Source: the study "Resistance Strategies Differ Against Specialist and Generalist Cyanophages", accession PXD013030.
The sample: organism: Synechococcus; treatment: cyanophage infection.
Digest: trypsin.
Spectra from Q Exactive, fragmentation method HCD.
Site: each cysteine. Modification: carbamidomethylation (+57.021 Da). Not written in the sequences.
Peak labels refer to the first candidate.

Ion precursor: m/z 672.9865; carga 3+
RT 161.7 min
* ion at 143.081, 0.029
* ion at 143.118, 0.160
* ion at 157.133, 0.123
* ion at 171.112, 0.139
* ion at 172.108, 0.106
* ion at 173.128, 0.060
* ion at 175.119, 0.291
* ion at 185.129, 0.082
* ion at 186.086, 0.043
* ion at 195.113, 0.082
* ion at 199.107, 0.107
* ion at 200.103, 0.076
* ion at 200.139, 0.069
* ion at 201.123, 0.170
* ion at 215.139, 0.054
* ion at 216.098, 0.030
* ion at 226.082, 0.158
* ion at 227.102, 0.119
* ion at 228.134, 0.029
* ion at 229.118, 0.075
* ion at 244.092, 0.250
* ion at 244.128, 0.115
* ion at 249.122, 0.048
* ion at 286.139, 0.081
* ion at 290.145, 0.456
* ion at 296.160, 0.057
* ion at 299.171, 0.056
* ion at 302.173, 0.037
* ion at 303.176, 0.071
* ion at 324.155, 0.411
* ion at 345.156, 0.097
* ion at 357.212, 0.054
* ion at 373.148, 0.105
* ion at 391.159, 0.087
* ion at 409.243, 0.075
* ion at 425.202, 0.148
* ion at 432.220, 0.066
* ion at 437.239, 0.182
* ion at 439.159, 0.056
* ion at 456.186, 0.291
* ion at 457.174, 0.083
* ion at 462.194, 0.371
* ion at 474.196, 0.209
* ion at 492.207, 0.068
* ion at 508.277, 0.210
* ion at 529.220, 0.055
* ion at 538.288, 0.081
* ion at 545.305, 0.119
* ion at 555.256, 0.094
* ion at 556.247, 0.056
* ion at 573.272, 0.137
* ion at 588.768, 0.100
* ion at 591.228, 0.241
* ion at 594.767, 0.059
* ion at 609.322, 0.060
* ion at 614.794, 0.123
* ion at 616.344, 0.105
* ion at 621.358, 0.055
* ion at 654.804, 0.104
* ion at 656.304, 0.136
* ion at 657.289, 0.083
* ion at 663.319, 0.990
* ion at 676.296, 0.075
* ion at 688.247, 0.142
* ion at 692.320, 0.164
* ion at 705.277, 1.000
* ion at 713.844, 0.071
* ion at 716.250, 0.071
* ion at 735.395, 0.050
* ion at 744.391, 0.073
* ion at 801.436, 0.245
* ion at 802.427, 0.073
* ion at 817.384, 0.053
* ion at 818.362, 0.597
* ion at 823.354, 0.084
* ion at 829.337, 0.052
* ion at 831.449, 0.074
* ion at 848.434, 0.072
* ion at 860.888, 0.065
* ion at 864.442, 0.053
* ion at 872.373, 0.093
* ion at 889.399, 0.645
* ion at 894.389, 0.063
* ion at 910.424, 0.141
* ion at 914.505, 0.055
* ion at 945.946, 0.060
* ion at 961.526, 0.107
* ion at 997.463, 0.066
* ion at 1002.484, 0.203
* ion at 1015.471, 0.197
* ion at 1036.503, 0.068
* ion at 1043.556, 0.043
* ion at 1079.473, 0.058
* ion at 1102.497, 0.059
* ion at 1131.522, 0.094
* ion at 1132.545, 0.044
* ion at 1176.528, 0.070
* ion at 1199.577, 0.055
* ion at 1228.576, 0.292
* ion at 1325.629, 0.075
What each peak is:
175.119,y1
290.145,y2
462.194,y4
705.277,y6
818.362,y7
889.399,y8
1002.484,y9
1131.522,y10
1228.576,y11
614.794,y11++
1325.629,y12
663.319,y12++
713.844,y13++
244.092,b2
391.159,b3
492.207,b4
692.320,b6
1015.471,b9
688.247,y6-NH3
872.373,y8-NH3
654.804,y12-NH3++
226.082,b2-H2O
373.148,b3-H2O
474.196,b4-H2O
997.463,b9-H2O
216.098,a2
157.133,int. IA-CO
171.112,int. TP-CO
173.128,int. TV-CO
185.129,int. IA
195.113,int. PP
199.107,int. TP
200.139,int. LN-CO
201.123,int. TV
227.102,int. PE
228.134,int. LN
249.122,int. FT
296.160,int. TPP
299.171,int. ALN
324.155,int. PPE
425.202,int. TPPE
437.239,int. PPEI
508.277,int. PPEIA
621.358,int. PPEIAL
Top hit: ENFTVTPPEIALNEGDDR - 99%
Chemical formula: C86H133N23O33
Calculated mass: 2015.9436 Da
Order taken from the database: E1-N2, N13-E14, G15-D16
Probably mixed in: SGVIGDSGAASAELGQALEQR, charge 3, m/z 672.67; its peaks: b3 244.128, y2 303.176, b4 357.212, y3 432.220, y4 545.305, y5 616.344, y8 914.505, b13 1102.497